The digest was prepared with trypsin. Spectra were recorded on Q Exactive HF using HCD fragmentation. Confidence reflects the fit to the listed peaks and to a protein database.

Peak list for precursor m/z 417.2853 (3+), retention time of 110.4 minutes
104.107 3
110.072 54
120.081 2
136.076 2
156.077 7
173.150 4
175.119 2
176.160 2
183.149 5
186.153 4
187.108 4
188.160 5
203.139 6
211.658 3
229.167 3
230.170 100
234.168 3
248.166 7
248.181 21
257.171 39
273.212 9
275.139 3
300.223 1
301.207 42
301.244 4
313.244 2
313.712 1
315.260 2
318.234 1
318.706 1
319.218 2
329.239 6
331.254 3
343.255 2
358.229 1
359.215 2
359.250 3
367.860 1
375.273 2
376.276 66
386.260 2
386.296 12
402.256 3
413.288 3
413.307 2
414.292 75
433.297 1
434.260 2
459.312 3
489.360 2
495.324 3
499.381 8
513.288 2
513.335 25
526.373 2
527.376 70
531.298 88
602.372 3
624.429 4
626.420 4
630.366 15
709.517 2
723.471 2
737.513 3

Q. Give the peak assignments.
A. tag ion at 230.170, b2 at 414.292, b3 at 527.376, y1 at 376.276, H immonium at 110.072, b1 at 301.207, y2²⁺ at 257.171, y2 at 513.335, a2 at 386.296, a1 at 273.212, a3 at 499.381, b4 at 624.429, y3 at 626.420, y1-NH3 at 359.250, b5 at 737.513, y2-H2O at 495.324, y4 at 723.471, a5 at 709.517, y3²⁺ at 313.712

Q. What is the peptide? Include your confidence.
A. (tmt)-ALLPLHK(tmt), high

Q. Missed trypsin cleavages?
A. No missed cleavages.